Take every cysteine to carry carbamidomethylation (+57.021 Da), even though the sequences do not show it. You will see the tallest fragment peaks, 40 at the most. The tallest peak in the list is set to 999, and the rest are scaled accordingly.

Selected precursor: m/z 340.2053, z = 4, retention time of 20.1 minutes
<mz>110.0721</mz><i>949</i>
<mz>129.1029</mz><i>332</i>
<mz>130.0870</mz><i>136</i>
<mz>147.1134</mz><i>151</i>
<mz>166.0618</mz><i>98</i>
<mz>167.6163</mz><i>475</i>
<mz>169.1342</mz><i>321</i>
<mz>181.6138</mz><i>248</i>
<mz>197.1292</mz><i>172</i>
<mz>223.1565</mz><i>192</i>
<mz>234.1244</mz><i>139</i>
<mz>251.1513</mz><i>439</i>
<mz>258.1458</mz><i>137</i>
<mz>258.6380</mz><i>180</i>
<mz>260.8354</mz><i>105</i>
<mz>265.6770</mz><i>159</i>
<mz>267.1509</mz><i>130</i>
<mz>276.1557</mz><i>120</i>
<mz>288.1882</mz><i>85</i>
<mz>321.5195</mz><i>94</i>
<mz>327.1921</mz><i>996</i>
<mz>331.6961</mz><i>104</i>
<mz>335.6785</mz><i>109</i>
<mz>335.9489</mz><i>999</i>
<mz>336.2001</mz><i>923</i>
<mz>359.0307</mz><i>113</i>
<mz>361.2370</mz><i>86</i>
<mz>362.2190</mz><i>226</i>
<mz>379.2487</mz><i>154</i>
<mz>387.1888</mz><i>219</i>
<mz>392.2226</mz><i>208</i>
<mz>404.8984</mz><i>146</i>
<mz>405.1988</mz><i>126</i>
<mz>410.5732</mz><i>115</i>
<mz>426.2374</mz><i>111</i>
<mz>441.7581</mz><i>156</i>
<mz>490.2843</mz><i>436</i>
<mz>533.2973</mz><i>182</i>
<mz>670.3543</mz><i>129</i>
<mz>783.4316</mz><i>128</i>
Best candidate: KLHPVLHKEEK (near certain)
Precursor error: +3.2 ppm
Bond coverage: 9 of 10
Neutral mass: 1356.792 Da
Assignments: 110.0721 is Imm-H; 129.1029 is y1-H2O; 130.0870 is y1-NH3; 147.1134 is y1; 169.1342 is internal PV-CO; 181.6138 is b3-NH3++; 197.1292 is internal PV; 223.1565 is internal LH-CO; 251.1513 is internal LH; 258.1458 is y2-H2O; 258.6380 is y4-NH3++; 267.1509 is y4++; 276.1557 is y2; 288.1882 is b5++; 327.1921 is y8+++; 335.6785 is y5++; 335.9489 is precursor-NH3++++; 336.2001 is precursor-NH3++++ isotope; 361.2370 is b3-H2O; 362.2190 is b3-NH3; 379.2487 is b3; 387.1888 is y3-H2O; 392.2226 is y6++; 405.1988 is y3; 410.5732 is y10+++; 441.7581 is y7++; 490.2843 is y8++; 533.2973 is y4; 670.3543 is y5; 783.4316 is y6

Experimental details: The sample analysed here came from Homo sapiens. Proteins were proteolysed with trypsin. The fragments were produced by HCD.